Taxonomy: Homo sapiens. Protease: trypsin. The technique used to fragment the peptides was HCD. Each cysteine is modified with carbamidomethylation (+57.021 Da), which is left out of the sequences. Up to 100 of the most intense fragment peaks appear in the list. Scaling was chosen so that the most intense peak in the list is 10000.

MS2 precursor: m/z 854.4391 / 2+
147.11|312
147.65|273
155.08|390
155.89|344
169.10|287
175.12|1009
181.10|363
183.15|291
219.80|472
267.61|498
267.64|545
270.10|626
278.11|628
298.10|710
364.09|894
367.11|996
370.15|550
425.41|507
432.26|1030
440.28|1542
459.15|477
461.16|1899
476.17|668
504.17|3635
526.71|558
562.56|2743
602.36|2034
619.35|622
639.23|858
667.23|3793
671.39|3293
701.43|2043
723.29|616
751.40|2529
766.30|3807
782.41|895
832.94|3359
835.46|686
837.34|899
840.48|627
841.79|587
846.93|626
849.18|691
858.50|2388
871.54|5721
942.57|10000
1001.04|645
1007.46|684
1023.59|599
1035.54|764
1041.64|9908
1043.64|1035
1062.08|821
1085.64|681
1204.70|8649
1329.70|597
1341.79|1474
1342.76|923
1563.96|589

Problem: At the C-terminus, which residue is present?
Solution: R (arginine).

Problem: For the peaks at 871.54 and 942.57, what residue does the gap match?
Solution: Gap: 71.03 | Match: alanine (A) | Residue mass: 71.04

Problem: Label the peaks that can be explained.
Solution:
175.12	y1
270.10	internal CH-28
298.10	internal CH
367.11	b2
432.26	y4
461.16	internal CHY
476.17	a3
504.17	b3
602.36	y6
639.23	a4
667.23	b4
671.39	y13^2
701.43	y7
751.40	y14^2
766.30	b5
837.34	b6
871.54	y9
942.57	y10
1041.64	y11
1204.70	y12

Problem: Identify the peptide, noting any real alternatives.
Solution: [Carbamyl]-YCHYVAGLVGIGLSR
Match confidence: confident, 99%